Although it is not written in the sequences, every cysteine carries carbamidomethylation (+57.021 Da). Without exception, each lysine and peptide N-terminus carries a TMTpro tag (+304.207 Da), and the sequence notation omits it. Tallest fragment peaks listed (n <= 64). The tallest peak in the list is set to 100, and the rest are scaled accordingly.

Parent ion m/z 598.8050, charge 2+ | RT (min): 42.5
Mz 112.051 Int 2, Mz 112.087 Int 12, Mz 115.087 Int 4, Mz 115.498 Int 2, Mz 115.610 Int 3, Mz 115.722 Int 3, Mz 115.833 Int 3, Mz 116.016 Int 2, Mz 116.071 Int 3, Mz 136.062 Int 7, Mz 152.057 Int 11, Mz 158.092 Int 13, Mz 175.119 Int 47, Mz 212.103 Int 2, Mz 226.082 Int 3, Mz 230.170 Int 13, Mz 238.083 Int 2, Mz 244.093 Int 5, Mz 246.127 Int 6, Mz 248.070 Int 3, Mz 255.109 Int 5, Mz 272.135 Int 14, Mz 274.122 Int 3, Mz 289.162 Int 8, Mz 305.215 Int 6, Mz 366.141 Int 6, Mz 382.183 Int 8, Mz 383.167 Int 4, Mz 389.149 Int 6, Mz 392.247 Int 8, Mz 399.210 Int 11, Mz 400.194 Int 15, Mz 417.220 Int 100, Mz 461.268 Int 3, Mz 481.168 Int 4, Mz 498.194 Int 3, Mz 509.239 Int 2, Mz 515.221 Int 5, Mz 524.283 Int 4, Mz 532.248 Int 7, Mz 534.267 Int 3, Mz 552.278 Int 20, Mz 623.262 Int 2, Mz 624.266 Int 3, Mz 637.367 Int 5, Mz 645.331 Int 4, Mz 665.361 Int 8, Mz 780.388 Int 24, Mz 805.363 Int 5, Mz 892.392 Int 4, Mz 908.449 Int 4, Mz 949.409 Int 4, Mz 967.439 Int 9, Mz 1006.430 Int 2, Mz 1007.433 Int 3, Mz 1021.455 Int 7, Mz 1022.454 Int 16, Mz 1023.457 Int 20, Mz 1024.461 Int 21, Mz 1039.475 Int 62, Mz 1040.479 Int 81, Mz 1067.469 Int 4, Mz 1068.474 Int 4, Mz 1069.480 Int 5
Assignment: SCIDQNR
How sure: very high
Molecular formula: C41[13C]7H82N14[15N]2O17S
Precursor mass error: +1.2 ppm
Intensity explained: 50%
Cleavages seen: 6 of 6
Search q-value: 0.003
Measured neutral mass: 1195.595 Da
Specificity: one end was not made by the enzyme
What each peak is: imm(R-NH3) 112.087; y1-NH3 158.092; y1 175.119; internal-DQ 244.093; internal-CI-CO 246.127; y2-NH3 272.135; internal-CI 274.122; y2 289.162; whole tag 305.215; internal-CID 389.149; b1 392.247; y3-H2O 399.210; y3-NH3 400.194; y3 417.220; y4-NH3 515.221; a2 524.283; y4 532.248; b2-H2O 534.267; b2 552.278; a3 637.367; y5 645.331; b3 665.361; b4 780.388; y6 805.363; b5 908.449

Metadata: The origin of the sample is Homo sapiens. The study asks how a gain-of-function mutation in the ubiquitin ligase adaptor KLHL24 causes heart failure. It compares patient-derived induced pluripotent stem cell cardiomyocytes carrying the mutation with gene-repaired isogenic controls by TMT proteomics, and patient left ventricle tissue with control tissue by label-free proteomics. Cleavage enzyme: trypsin. Instrument = Orbitrap Exploris 480; fragmentation = HCD.